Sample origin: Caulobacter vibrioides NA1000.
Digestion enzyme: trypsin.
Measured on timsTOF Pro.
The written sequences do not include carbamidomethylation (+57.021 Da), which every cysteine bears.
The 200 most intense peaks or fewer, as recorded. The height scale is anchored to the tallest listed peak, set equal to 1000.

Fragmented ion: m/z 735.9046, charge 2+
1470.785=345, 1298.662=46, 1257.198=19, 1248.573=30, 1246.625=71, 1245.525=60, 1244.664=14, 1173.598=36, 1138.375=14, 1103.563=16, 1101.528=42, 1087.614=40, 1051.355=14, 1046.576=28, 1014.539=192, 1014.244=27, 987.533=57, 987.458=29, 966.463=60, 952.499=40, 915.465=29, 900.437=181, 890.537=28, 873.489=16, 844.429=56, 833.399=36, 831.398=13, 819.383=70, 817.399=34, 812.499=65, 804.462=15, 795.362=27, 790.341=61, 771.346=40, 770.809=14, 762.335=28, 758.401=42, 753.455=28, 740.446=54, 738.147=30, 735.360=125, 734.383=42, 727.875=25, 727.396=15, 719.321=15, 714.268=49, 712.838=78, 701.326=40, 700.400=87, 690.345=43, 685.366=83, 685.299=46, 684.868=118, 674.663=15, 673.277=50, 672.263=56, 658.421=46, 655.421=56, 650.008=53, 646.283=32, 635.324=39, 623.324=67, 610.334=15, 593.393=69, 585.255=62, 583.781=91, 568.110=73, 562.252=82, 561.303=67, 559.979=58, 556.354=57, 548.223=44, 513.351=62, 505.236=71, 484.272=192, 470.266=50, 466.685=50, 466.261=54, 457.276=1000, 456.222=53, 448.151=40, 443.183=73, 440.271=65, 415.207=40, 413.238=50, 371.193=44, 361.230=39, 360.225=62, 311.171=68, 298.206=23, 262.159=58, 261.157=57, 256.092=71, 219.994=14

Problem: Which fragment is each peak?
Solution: 261.157 is y2, 311.171 is int(PVN), 360.225 is y3, 371.193 is int(LAAD), 448.151 is int(DNAM[Oxidation]), 457.276 is y4, 655.421 is y6, 727.396 is parent-NH3 2+, 873.489 is y8, 915.465 is b9, 987.533 is y9, 1014.539 is b10, 1173.598 is y11

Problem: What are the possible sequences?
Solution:
1. LLAADNAM[Oxidation]VVPVNK, 0.99

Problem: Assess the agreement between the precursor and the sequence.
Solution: Expected m/z 735.9029; deviation +2.3 ppm.

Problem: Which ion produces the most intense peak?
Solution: That's y4 at m/z 457.276, in other words the last 4 residues (PVNK), charge 1+.